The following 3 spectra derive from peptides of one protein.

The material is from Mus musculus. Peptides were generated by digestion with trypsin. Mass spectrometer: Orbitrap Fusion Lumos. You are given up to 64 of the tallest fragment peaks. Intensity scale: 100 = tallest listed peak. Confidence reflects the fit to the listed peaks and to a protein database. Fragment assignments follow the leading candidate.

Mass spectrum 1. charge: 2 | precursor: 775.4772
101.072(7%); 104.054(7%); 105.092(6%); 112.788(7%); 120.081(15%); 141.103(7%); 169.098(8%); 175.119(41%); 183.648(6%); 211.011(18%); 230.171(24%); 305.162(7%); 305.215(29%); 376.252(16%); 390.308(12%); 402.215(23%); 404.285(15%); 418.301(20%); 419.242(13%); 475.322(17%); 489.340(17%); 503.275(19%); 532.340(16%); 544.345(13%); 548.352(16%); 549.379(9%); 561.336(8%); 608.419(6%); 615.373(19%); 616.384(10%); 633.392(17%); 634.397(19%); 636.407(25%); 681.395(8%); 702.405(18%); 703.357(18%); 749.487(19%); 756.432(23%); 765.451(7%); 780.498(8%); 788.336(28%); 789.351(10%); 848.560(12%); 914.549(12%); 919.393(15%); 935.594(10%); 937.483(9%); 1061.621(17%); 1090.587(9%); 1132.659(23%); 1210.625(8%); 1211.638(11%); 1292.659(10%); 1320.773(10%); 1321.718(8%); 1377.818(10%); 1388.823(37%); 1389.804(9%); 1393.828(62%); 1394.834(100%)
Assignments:
- y1 +R, 175.119
- y3 +PF, 419.242
- y8, 914.549
- y9 +F, 1061.621
- y10 +A, 1132.659
- b1 +[+304.2071]-L, 418.301
- b2 +A, 489.340
- b3 +F, 636.407
- b4 +L, 749.487
- b5 +V, 848.560
- b6 +S, 935.594
- y2-NH3, 305.162
- y3-NH3, 402.215
- a1, 390.308
- F immonium, 120.081
- cleaved tag, 305.215
Assignment: [+304.2071]-LAFLVSPVPFR
Confidence: 0.99

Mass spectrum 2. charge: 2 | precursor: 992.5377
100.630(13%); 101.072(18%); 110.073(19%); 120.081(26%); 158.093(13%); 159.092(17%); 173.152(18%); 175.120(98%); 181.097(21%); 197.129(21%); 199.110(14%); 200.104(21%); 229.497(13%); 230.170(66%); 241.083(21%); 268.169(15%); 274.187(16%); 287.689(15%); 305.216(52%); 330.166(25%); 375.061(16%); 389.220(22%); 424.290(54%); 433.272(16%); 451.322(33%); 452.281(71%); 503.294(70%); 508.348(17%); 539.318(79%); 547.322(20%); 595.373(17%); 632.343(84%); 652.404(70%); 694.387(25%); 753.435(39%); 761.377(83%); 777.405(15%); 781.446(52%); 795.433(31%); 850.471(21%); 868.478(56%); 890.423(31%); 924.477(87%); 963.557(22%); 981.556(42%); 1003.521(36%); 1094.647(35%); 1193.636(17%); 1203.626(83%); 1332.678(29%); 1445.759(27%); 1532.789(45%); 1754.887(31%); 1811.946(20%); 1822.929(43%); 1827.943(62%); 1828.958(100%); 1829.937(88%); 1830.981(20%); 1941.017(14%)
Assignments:
- y1 +R, 175.120
- y2 +V, 274.187
- y4 +TQ, 503.294
- y5 +E, 632.343
- y6 +E, 761.377
- y7 +E, 890.423
- y8 +L, 1003.521
- y10 +SL, 1203.626
- y11 +E, 1332.678
- y12 +I, 1445.759
- y13 +S, 1532.789
- b1 +[+304.2071]-F, 452.281
- b2 +S, 539.318
- b3 +I, 652.404
- b4 +E, 781.446
- b5 +S, 868.478
- b6 +L, 981.556
- b7 +L, 1094.647
- y1-NH3, 158.093
- b5-H2O, 850.471
- b6-H2O, 963.557
- a1, 424.290
- internal-SIE, 330.166
- Q immonium, 101.072
- F immonium, 120.081
- cleaved tag, 305.216
Assignment: [+304.2071]-FSIESLLEEETQVR
Confidence: 0.99

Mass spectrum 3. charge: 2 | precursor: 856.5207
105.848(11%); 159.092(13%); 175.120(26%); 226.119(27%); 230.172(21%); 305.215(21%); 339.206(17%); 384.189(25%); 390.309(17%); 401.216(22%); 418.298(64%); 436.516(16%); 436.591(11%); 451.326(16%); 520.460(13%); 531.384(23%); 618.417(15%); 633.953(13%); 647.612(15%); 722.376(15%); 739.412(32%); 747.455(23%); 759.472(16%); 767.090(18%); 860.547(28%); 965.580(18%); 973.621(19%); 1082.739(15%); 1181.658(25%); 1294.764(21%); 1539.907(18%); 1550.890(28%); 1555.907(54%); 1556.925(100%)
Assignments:
- y1 +R, 175.120
- y3 +PE, 401.216
- y6 +PQI, 739.412
- y8 +LL, 965.580
- y10 +SE, 1181.658
- b1 +[+304.2071]-L, 418.298
- b2 +I, 531.384
- b3 +S, 618.417
- b4 +E, 747.455
- b5 +L, 860.547
- b6 +L, 973.621
- y3-NH3, 384.189
- a1, 390.309
- internal-PQ, 226.119
- internal-LPQ, 339.206
- cleaved tag, 305.215
Assignment: [+304.2071]-LISELLPQIPER
Confidence: 0.99

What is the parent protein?
Sorbin and SH3 domain-containing protein 2 (Sorbs2, Q3UTJ2).

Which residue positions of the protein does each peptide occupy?
FSIESLLEEETQVR (629-642), LAFLVSPVPFR (776-786), LISELLPQIPER (839-850).

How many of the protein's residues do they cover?
Residues covered: 37; residues in the protein: 1180; coverage: 3%.